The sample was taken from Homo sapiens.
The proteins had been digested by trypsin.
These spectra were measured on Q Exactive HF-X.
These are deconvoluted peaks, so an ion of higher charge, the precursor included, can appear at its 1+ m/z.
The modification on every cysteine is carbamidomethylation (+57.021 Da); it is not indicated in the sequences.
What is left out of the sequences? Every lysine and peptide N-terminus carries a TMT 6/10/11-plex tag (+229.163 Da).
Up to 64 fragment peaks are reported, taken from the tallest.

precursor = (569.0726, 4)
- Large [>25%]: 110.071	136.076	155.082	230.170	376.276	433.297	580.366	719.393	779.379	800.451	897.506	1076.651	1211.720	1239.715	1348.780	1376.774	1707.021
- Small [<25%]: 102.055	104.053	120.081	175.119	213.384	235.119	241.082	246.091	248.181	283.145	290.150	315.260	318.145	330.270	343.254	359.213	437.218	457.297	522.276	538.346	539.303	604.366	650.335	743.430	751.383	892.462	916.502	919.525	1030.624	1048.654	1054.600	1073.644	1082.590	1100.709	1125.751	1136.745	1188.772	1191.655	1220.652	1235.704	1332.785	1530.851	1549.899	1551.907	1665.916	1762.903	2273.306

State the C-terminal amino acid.
K = lysine.

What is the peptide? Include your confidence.
INFDKYHPGYFGK
Assignment confidence: 0.99

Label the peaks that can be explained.
H immonium (110.07), F immonium (120.08), Y immonium (136.08), internal PG (155.08), cleaved tag (230.17), internal HP (235.12), a1 (315.26), internal PGY (318.15), b1 (343.25), y1 (376.28), y2 (433.30), b2 (457.30), y3 (580.37), b3 (604.37), b4 (719.39), y4 (743.43), y5 (800.45), y6 (897.51), a5 (1048.65), b5 (1076.65), a6 (1211.72), b6 (1239.72), a7 (1348.78), b7 (1376.77), b9 (1530.85)